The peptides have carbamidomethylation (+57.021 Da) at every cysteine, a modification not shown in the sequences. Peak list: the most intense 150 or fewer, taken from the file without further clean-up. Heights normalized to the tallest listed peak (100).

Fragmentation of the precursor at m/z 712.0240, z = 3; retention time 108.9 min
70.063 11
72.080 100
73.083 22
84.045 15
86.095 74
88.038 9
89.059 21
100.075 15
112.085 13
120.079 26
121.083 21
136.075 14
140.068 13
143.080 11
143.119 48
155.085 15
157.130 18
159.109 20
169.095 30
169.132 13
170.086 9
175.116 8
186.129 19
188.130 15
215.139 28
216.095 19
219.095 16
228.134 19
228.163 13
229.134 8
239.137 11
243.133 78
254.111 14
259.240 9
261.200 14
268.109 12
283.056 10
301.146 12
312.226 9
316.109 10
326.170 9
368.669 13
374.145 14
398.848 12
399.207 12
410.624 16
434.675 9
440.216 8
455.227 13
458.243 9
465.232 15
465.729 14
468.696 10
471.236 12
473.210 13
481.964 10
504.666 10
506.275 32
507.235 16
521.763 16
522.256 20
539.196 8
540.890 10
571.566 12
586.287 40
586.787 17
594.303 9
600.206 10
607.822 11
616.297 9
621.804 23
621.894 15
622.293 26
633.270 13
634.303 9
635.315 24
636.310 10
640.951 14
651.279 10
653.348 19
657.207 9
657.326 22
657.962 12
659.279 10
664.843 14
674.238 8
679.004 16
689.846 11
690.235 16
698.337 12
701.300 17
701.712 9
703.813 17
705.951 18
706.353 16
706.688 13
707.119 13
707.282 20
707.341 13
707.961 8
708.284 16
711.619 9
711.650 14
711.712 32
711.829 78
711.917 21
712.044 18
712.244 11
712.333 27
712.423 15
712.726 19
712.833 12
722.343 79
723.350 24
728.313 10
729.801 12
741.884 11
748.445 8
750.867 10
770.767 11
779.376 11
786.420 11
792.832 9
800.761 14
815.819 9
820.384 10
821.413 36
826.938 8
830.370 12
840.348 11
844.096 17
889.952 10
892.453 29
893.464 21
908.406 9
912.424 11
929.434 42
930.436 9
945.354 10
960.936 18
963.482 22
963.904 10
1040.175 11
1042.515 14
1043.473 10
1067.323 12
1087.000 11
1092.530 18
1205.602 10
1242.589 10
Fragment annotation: 70.06 immonium P, 72.08 immonium V, 73.08 immonium V M+1, 84.05 immonium E-H2O, 86.10 immonium L/I, 88.04 immonium D, 112.09 immonium R-NH3, 136.08 immonium Y, 175.12 y1, 374.15 b3, 473.21 b4, 506.28 y4, 594.30 y11-H2O(2+), 635.32 y5, 706.35 precursor-NH3(3+), 706.69 precursor-NH3(3+) M+1, 722.34 y6, 723.35 y6 M+1, 821.41 y7, 830.37 b7, 892.45 y8, 893.46 y8 M+1, 912.42 b8-NH3, 929.43 b8, 930.44 b8 M+1, 963.48 y9, 1042.52 b9, 1092.53 y10, 1205.60 y11, 1242.59 b11
Suggested sequence: NMQVIDEVLEAAVSEPAYR
Confidence: very strong
Mods: none | Formula: C92H148N24O32S | Error: +4.2 ppm | Explained intensity: 28% | Backbone bonds with an ion: 12 of 18 | Measured neutral mass: 2133.050 Da | Order taken from the database: N1-Q3, I5-E7, P16-Y18

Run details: Sample source (organism): Haloferax mediterranei ATCC 33500. Sample details: strain: R-4 (ATCC 33500); material: membrane fraction (detergent micelles); genotype: wild type; treatment: anaerobic with 50 mM nitrate (denitrifying); time: 6 days anaerobic incubation; medium: 20% salt water with 0.5% yeast extract; extract: Triton X-100 solubilised membrane proteins; method: reversed-phase peptide LC, positive ESI QTOF, Auto MS/MS. The enzyme used for digestion was trypsin. Dissociation method: CID.